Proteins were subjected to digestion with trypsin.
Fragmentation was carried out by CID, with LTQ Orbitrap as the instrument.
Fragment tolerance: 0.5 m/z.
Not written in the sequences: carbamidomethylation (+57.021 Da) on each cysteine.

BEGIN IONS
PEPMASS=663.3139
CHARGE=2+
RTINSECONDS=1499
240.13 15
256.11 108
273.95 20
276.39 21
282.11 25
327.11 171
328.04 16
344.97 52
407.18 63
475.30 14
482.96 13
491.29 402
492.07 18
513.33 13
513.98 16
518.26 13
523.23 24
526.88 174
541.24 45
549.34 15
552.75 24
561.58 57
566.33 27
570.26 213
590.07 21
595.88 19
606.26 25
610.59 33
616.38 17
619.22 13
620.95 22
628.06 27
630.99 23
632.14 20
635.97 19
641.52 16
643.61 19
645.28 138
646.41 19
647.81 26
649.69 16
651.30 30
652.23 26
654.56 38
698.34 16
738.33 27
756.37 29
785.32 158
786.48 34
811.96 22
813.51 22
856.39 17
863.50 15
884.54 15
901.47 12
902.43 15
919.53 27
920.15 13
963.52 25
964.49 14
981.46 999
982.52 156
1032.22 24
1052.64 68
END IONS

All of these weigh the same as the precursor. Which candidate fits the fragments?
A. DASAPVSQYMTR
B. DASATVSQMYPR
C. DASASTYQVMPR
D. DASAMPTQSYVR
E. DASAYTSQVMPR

A (DASAPVSQYMTR). Looking at matched b and y ions, we get 17 for A, 10 for B, 8 for C, 9 for D and 8 for E.

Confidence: very high
Identified fragments: 407.18 -> y3, 570.26 -> y4, 698.34 -> y5, 785.32 -> y6, 981.46 -> y8, 491.29 -> y8++, 1052.64 -> y9, 526.88 -> y9++, 273.95 -> b3, 541.24 -> b6, 756.37 -> b8, 919.53 -> b9, 963.52 -> y8-H2O, 256.11 -> b3-H2O, 327.11 -> b4-H2O, 523.23 -> b6-H2O, 738.33 -> b8-H2O, 786.48 -> y6 isotope, 982.52 -> y8 isotope